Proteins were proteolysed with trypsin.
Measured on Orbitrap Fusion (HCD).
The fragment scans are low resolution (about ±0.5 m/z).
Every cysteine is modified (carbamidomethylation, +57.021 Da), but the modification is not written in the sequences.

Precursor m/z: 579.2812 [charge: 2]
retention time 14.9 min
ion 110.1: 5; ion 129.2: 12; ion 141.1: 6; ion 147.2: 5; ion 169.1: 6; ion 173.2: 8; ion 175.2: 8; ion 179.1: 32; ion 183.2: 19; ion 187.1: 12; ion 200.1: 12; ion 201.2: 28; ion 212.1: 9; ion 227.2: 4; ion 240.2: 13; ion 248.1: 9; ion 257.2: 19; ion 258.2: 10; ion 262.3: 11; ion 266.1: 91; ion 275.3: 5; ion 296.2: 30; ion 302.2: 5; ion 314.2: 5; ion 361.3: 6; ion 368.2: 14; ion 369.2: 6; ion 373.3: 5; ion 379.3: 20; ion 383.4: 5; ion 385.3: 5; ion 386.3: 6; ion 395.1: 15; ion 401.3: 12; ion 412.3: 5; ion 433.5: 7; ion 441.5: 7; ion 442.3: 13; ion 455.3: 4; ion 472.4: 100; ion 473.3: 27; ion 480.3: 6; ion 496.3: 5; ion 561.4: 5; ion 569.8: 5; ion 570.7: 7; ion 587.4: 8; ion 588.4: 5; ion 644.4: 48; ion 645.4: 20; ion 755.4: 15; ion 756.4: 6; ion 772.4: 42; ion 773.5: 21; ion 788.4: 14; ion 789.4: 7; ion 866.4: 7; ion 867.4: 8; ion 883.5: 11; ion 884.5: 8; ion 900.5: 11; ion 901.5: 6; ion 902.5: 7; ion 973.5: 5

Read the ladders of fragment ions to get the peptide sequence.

The precursor ion at m/z 579.2812 carries charge 2+, so its neutral mass is 1156.548 Da.

y series, C-terminal end first, starting from the mass of water plus a proton (19.018):
y1 175.2: +156.2 = R
y2 262.3: +87.1 = S
y4 472.4: +210.1 = a mass that would fit L/I + P
y5 587.4: +115.0 = D
y6 644.4: +57.0 = G
y7 772.4: +128.0 = K/Q
y8 900.5: +128.1 = K/Q
Final y -> MH+: 257.1 = a mass that would fit A + W, or C(+57.02) + P, or E + K/Q, or R + T

b series, N-terminal residue first, counted from a proton (1.007):
b(n) 187.1: +186.1 = a mass that would fit W, or A + D, or E + G, or S + V
b(n) 258.2: +71.1 = A
b(n) 386.3: +128.1 = K/Q

These steps get as far as [186.1 Da]A(K/Q)(K/Q)GD[210.1 Da]SR, leaving the gaps open.

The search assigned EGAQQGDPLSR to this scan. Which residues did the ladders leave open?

186.1: EG, 186.064 by calculation
210.1: PL, 210.137 by calculation
The peptide's calculated mass is 1156.547 Da.

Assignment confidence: 99%
Fragment matches: b(2)-H2O = 169.1; y(1) = 175.2; b(2) = 187.1; b(3)-H2O = 240.2; b(3) = 258.2; y(2) = 262.3; b(4)-H2O = 368.2; b(4) = 386.3; y(4)-NH3 = 455.3; y(4) = 472.4; y(4) isotope = 473.3; b(5)-H2O = 496.3; y(5) = 587.4; y(6) = 644.4; y(6) isotope = 645.4; y(7)-NH3 or a(8) = 755.4; y(7) = 772.4; y(7) isotope = 773.5; y(8)-NH3 = 883.5; y(8)-NH3 isotope = 884.5; y(8) = 900.5; y(8) isotope = 901.5